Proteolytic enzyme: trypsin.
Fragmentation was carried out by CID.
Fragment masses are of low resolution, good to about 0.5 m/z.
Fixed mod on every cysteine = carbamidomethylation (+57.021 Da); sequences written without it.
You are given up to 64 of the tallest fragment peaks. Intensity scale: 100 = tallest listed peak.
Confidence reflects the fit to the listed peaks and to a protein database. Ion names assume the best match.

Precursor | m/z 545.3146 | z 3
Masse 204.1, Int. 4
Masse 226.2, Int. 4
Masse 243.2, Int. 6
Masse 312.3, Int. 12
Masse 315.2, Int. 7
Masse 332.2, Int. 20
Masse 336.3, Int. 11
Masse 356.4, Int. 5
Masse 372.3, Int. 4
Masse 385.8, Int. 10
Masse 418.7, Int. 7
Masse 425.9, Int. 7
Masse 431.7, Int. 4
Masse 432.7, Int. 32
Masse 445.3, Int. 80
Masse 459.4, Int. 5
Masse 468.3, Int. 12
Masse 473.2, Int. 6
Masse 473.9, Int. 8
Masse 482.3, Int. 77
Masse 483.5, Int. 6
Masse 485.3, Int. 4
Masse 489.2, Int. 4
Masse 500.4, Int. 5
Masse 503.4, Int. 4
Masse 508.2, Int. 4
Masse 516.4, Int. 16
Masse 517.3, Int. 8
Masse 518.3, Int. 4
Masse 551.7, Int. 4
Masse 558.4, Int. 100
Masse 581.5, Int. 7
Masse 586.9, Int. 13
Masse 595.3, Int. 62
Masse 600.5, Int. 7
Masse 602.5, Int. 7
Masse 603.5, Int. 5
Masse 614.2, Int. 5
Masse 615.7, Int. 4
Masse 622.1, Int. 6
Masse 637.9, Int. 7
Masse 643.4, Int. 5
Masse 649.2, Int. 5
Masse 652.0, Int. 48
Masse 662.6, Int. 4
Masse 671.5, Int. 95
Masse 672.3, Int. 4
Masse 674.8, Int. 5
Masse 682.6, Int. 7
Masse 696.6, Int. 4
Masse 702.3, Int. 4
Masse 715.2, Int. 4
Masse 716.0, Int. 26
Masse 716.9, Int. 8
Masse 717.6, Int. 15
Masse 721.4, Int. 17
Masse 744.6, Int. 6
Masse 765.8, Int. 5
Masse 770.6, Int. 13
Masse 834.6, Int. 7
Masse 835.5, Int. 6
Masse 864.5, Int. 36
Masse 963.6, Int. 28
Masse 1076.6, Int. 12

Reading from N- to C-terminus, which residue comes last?
Lysine, symbol K.

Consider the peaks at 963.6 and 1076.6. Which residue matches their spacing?
The spacing comes out at 113.0. That corresponds to leucine or isoleucine (L/I), residue mass 113.1.

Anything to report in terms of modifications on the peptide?
No, none.

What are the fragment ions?
  204.1 y2
  332.2 y3
  445.3 y4
  558.4 y5
  671.5 y6
  336.3 y6^2
  770.6 y7
  385.8 y7^2
  459.4 y8^2
  696.6 y12^2
  243.2 b2
  717.6 b6
  864.5 b7
  432.7 b7^2
  963.6 b8
  482.3 b8^2
  1076.6 b9
  595.3 b10^2
  652.0 b11^2
  716.0 b12^2
  744.6 b13^2
  315.2 y3-NH3
  226.2 b2-NH3
  312.3 a3
  672.3 y6+i

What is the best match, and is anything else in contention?
NKPVDYFVLILQGK
Conf.: 0.99

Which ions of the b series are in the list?
b2, b6, b7, b8, b9, b10, b11, b12 and b13.

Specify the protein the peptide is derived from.
Metal transporter CNNM2 (Cnnm2, Q3TWN3, Mus musculus), residues 680 to 693 (not unique: other genes encoding it, 1).